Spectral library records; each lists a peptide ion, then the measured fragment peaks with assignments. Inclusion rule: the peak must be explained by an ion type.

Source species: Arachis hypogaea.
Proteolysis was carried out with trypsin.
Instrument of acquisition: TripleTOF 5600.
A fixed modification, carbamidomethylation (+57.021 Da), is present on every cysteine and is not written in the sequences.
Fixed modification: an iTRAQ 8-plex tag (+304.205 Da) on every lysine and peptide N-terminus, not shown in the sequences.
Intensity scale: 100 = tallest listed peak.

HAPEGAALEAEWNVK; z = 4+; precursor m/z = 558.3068
102.055 -> I=6 imm E, 110.071 -> I=8 imm H, 159.092 -> I=89 imm W
169.096 -> I=3 int AP, 199.108 -> I=3 int PE-28, 201.087 -> I=4 int EA
227.104 -> I=5 int PE, 243.133 -> I=5 int LE, 284.122 -> I=18 int PEG
301.126 -> I=4 int WN, 305.210 -> I=9 cleaved tag, 355.161 -> I=10 int APEG
370.203 -> I=5 b(4)(2+), 414.274 -> I=11 a(1), 426.197 -> I=5 int PEGAA
442.268 -> I=43 b(1), 451.315 -> I=52 y(1), 485.313 -> I=10 a(2)
513.307 -> I=49 b(2), 550.385 -> I=13 y(2), 647.404 -> I=6 y(3)-17
664.427 -> I=7 y(3), 796.422 -> I=33 b(5), 839.463 -> I=12 a(6)
867.459 -> I=56 b(6), 910.500 -> I=6 a(7), 938.498 -> I=100 b(7)
1051.573 -> I=10 b(8), 1180.628 -> I=17 b(9), 1251.661 -> I=5 b(10)
Confidence: high

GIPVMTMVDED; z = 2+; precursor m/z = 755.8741
104.051 -> I=10 imm M, 134.044 -> I=6 y(1), 197.130 -> I=7 int PV
205.100 -> I=6 int MT-28, 215.085 -> I=8 int MT-18, 215.103 -> I=6 int VD
233.095 -> I=11 int MT, 245.078 -> I=53 y(2)-18, 263.088 -> I=7 y(2)
305.211 -> I=9 cleaved tag, 344.147 -> I=6 int VDE, 346.144 -> I=7 int MVD
360.106 -> I=6 y(3)-18, 362.232 -> I=45 b(1), 378.112 -> I=6 y(3)
429.215 -> I=6 int PVMT, 447.321 -> I=21 a(2), 475.315 -> I=100 b(2)
572.372 -> I=7 b(3), 643.443 -> I=9 a(4), 671.441 -> I=35 b(4)
802.476 -> I=29 b(5), 885.517 -> I=15 b(6)-18, 903.538 -> I=15 b(6)
1016.568 -> I=6 b(7)-18, 1034.568 -> I=17 b(7), 1133.615 -> I=15 b(8)
Confidence: high

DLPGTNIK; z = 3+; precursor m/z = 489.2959
200.138 -> I=3 int NI-28, 216.098 -> I=2 int TN, 228.133 -> I=2 int NI
238.118 -> I=5 int PGT-18, 256.128 -> I=2 int PGT, 370.170 -> I=3 int PGTN
420.238 -> I=100 b(1), 451.315 -> I=33 y(1), 505.326 -> I=9 a(2)
533.323 -> I=43 b(2), 564.404 -> I=6 y(2), 630.372 -> I=1 b(3)
661.414 -> I=2 y(3)-17, 678.439 -> I=2 y(3), 687.396 -> I=6 b(4)
770.429 -> I=3 b(5)-18, 788.445 -> I=1 b(5), 819.481 -> I=1 y(5)-17
902.494 -> I=5 b(6), 916.544 -> I=2 y(6)-17
Confidence: high